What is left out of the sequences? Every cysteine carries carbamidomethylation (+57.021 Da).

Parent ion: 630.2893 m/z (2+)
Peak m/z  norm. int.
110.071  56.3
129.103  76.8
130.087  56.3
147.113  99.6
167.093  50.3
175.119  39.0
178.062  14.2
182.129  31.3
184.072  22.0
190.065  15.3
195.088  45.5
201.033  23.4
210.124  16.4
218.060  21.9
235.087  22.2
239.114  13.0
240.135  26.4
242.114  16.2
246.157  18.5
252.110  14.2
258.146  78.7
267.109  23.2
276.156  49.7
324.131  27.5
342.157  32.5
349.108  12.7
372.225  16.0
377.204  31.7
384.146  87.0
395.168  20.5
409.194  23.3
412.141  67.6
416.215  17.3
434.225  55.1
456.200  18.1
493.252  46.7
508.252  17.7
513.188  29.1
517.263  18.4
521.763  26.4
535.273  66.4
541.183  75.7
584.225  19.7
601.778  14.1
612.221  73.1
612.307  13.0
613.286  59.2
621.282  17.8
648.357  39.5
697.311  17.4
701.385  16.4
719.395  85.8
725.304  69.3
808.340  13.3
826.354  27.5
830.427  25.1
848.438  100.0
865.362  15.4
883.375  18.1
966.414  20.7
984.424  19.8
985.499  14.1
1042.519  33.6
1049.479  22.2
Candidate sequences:
1. GCGHEALTGTEK: very high, 99%
PTMs: only the fixed ones
Formula: C50H82N16O20S
Monoisotopic mass: 1258.5612 Da
Mass error: +2.3 ppm
Cleavages seen: 11 of 11
Protein match: Myelin proteolipid protein (PLP1, P60201)
Position in protein: 34-45
Protein's organism: Homo sapiens
Neutral mass: 1258.564 Da
Peak annotations:
848.438  y8
147.113  y1
384.146  a4
719.395  y7
258.146  y2-H2O
129.103  y1-H2O
541.183  b5
612.221  b6
725.304  b7
412.141  b4
535.273  y5
130.087  y1-NH3
110.071  immonium H
434.225  y4
167.093  int GH-CO
276.156  y2
493.252  y9++
195.088  int GH
648.357  y6
1042.519  y10
377.204  y3
513.188  a5
324.131  int GHE
826.354  b8
521.763  y10++
830.427  y8-H2O
267.109  int HE
218.060  b2
966.414  b10-H2O
395.168  int GHEA
984.424  b10
584.225  a6
517.263  y5-H2O
883.375  b9
621.282  precursor-H2O++
697.311  a7
416.215  y4-H2O
701.385  y7-H2O
865.362  b9-H2O
190.065  a2
601.778  y11++
985.499  y9
808.340  b8-H2O
239.114  int HE-CO

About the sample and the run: The sample was taken from Homo sapiens. The sample: clinical group: histologically normal; time: adult; material: frontal cortex; extract: basic reversed-phase peptide fractionation; method: basic reversed-phase fractionation, LTQ Orbitrap Elite; fraction: 14. Method used for fragmentation: HCD.